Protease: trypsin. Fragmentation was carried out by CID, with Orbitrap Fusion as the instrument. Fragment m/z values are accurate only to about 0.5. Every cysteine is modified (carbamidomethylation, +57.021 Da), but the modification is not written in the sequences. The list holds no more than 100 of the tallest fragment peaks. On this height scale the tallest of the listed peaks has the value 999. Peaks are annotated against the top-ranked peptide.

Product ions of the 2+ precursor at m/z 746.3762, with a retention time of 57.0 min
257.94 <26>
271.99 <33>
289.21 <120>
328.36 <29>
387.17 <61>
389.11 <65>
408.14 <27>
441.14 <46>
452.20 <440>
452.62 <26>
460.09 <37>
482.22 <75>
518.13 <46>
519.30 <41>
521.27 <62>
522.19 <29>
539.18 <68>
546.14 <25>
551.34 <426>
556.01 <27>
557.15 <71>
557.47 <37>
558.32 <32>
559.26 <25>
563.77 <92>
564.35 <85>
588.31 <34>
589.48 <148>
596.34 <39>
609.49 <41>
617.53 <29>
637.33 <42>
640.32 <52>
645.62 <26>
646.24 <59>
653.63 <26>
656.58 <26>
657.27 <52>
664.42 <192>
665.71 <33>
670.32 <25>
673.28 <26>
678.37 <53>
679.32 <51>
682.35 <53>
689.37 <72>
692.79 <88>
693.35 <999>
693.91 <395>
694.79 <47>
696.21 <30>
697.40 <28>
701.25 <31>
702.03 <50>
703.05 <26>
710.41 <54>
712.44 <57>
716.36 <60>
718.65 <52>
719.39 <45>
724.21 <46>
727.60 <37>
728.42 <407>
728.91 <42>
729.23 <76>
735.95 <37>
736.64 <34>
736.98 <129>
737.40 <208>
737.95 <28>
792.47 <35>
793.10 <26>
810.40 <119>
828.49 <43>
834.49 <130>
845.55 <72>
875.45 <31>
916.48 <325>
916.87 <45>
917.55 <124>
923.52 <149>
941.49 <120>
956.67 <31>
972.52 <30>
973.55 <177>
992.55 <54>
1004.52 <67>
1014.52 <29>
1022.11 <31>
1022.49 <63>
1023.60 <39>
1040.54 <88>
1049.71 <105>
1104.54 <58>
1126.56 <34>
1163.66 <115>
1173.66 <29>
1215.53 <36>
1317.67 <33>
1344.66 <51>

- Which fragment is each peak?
  y2 289.21 | y3 452.20 | y4 551.34 | y5 664.42 | y7 834.49 | y9 992.55 | y10 1049.71 | y11 1163.66 | b9 828.49 | b10 941.49 | b11 1040.54 | b13 1317.67 | b5-18 482.22 | b6-18 539.18 | b7-18 640.32 | b9-18 810.40 | b10-18 923.52 | b11-18 1022.49 | precursor-18^2 737.40

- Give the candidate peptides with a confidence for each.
  - EAQNGGTGLIVYNR (confident, 99%)

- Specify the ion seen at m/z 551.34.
  The peak at m/z 551.34 is assigned to y4, which represents the last 4 residues (VYNR), charge 1+.

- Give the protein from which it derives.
  GTP cyclohydrolase II (AB1Y20_001569, A0AB34K846), residues 687 to 700.

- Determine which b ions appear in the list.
  b9, b10, b11 and b13.

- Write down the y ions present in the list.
  y2, y3, y4, y5, y7, y9, y10 and y11.